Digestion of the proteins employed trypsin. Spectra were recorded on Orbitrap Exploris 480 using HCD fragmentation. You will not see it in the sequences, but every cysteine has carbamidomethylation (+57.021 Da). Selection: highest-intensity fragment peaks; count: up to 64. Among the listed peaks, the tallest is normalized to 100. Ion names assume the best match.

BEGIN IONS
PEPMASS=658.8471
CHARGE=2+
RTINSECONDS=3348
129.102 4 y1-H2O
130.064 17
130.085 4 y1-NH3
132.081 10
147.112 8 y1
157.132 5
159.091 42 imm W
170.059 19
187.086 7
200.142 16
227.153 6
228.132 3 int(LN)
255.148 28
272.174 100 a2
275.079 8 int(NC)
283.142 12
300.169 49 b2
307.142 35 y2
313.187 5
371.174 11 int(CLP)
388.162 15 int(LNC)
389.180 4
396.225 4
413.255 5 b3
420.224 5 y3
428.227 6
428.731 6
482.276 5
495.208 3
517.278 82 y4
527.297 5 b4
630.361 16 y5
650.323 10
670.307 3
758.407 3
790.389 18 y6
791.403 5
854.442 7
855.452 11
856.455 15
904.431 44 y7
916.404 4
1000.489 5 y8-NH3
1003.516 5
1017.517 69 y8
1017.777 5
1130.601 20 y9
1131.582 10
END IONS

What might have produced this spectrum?
WLLNCLPICK
How sure: almost certain

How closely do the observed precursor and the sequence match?
The deviation from the calculated m/z of 658.8463 is +1.2 ppm.

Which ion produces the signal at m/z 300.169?
m/z 300.169 corresponds to b2, i.e. the first 2 residues (WL), charge 1+.

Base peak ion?
The peak at m/z 272.174 comes from a2, that is, the first 2 residues (WL), charge 1+, minus CO.

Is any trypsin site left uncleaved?
None present.